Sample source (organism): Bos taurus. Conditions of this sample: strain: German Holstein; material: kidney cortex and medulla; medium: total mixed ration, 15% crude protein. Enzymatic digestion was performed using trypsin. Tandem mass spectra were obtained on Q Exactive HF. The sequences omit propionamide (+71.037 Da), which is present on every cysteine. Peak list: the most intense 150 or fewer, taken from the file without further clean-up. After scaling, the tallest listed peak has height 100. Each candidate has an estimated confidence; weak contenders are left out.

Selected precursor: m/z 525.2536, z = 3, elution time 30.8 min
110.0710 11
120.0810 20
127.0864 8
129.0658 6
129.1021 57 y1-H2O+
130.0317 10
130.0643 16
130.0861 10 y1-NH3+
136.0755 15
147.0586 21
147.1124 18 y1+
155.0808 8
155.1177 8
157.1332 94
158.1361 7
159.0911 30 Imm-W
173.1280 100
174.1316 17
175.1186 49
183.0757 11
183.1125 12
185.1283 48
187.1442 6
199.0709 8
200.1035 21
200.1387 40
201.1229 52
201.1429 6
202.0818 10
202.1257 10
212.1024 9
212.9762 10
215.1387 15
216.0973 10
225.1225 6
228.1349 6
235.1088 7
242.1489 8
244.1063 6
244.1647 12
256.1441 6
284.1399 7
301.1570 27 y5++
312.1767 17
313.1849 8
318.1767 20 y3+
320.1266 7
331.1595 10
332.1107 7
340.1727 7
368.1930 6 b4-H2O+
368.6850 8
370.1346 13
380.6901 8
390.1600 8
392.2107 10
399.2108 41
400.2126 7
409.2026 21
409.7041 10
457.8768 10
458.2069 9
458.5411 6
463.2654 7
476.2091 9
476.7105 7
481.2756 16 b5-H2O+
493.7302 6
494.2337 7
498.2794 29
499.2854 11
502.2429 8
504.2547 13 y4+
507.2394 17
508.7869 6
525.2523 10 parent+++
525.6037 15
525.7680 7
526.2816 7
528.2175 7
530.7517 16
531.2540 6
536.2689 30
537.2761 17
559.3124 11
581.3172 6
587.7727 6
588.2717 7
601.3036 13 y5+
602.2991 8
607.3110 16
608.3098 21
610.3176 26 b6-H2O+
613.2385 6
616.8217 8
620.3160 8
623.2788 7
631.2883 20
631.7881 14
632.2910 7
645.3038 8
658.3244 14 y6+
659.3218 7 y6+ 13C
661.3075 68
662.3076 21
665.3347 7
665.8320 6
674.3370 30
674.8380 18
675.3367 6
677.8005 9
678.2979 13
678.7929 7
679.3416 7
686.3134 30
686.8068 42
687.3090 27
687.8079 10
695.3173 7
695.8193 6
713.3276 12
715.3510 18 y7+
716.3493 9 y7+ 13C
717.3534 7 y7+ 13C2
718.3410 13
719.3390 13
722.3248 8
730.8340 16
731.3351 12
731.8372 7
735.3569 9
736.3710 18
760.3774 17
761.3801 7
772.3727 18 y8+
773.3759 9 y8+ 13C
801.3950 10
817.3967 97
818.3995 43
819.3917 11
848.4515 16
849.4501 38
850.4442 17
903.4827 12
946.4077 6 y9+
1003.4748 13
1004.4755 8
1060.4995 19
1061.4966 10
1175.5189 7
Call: EGAKLECGGGPWGNK (0.90)
Modified residues: only the fixed ones
Formula: C67H104N20O22S
Theoretical neutral mass: 1572.7355 Da
Intensity explained: 14%
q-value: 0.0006
Source protein: Aldehyde dehydrogenase 1A1 (ALDH1A1, P48644)
Species: Bos taurus
Observed mass: 1572.739 Da
Order taken from the database: E1-E6, G13-N14